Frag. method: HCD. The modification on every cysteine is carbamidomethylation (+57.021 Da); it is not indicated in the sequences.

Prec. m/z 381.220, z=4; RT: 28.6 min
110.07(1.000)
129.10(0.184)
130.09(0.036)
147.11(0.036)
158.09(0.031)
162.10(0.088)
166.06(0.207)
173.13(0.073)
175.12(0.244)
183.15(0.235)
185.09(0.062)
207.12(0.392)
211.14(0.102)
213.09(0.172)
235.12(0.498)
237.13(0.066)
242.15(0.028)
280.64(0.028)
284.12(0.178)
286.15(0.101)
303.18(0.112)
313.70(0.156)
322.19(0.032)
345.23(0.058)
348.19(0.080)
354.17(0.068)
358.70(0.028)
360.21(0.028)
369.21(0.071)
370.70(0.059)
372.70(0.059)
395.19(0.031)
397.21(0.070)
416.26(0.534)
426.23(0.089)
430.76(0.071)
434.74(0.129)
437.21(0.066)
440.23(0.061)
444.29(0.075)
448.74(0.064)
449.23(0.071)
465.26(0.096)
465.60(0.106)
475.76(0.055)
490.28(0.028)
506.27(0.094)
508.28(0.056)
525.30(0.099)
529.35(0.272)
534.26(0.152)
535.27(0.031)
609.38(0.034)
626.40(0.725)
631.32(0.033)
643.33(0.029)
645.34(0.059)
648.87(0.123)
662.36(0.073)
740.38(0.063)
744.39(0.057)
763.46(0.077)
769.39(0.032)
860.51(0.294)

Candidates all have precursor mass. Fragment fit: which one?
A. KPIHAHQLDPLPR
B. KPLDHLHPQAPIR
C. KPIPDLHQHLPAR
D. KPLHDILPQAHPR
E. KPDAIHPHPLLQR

Answer: E

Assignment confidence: 90%
Fragment assignments: y1 175.12, y2 303.18, y3 416.26, y4 529.35, y5 626.40, y5^2 313.70, y6 763.46, y7 860.51, y7^2 430.76, y11^2 648.87, y12^3 465.26, b5 525.30, b6 662.36, b8^2 448.74, y1-NH3 158.09, y2-NH3 286.15, y5-NH3 609.38, b4-NH3 395.19, b5-NH3 508.28, b6-NH3 645.34, b8-NH3^2 440.23, int PL-CO 183.15, int PD-CO 185.09, int HP-CO 207.12, int PL 211.14, int PD 213.09, int HP 235.12, int LQ 242.15, int PDA 284.12, int AIH 322.19, int PDAI 397.21, int DAIH 437.21, int PDAIH 534.26, int PDAIHP 631.32, immonium H 110.07, y12^3 iso1 465.60